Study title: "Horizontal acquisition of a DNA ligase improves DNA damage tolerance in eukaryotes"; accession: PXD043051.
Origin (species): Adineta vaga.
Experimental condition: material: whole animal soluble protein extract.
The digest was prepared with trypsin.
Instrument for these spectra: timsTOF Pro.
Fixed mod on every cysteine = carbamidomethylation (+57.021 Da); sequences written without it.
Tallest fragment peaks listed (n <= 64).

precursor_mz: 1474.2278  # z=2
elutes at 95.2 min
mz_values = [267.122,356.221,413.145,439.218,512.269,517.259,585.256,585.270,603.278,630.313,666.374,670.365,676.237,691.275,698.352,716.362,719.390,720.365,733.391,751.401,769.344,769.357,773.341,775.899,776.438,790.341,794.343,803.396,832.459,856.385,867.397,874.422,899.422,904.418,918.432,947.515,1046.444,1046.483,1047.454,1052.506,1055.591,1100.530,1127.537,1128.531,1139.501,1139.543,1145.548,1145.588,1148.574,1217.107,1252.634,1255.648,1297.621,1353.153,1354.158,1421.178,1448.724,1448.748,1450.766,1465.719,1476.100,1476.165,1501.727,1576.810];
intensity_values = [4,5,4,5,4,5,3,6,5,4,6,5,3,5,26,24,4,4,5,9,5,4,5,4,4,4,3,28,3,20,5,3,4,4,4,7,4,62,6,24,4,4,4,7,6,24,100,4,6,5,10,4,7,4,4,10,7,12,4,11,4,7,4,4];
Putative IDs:
- (+42.01)-SLICSLSNEVPEQPVLSPVSGCIYEK (confidence 99%)
Formula: C128H207N31O44S2; Monoisotopic mass: 2946.4355 Da; Precursor error: +1.9 ppm; Cleavages seen: 15 of 25; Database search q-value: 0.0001; Residues whose order the peaks leave open: S1-L2, C4-S5, N8-E9, P11-E12, P14-V15, P18-V19, G21-I23, Y24-K26
Peak identities:
m/z 356.221: b3
m/z 439.218: y3
m/z 585.270: b5-H2O
m/z 603.278: b5
m/z 698.352: b6-H2O
m/z 716.362: b6
m/z 769.357: y6
m/z 803.396: b7
m/z 856.385: y7
m/z 899.422: b8-H2O
m/z 1046.483: b9
m/z 1052.506: y9
m/z 1127.537: b10-H2O
m/z 1128.531: b10-NH3
m/z 1139.543: y10
m/z 1145.548: b10
m/z 1252.634: y11
m/z 1353.153: y24++
m/z 1448.748: y13
m/z 1465.719: prec-NH3++
m/z 1576.810: y14